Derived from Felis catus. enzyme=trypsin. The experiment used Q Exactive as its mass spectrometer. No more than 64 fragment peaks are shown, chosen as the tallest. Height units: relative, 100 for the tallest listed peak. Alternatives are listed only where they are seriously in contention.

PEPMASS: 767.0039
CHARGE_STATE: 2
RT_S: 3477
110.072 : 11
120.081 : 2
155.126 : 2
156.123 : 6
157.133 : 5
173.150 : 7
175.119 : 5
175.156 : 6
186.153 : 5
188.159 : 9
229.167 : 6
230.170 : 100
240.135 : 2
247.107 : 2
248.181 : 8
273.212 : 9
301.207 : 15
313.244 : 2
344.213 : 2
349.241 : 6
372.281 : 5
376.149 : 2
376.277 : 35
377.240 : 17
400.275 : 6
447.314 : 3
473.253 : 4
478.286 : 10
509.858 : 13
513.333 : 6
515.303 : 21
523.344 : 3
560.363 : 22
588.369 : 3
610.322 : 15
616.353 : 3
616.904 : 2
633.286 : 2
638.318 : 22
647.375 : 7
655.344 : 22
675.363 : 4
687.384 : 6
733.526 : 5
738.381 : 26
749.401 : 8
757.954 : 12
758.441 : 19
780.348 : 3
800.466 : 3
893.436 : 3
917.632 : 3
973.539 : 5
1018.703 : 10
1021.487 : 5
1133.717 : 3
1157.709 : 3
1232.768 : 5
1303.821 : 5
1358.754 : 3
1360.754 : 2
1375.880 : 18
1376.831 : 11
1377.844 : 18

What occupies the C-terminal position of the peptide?
Residue: lysine (K).

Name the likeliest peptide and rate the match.
  (tmt)-AVDTALK(tmt)K(tmt), near certain

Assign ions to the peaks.
cleaved tag = 230.170 | y1 = 376.277 | b3 = 515.303 | b1 = 301.207 | y5^2 = 509.858 | y5 = 1018.703 | a1 = 273.212 | b2 = 400.275 | b5 = 687.384 | y2 = 733.526 | a2 = 372.281 | y6 = 1133.717 | b4 = 616.353 | b6 = 800.466 | b7 = 1157.709 | y7^2 = 616.904

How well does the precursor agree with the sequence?
Against the calculated m/z of 767.0026, the error is +1.7 ppm.

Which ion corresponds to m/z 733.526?
Assignment for m/z 733.526: y2, i.e. the last 2 residues (KK), charge 1+.

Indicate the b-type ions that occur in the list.
b1, b2, b3, b4, b5, b6 and b7.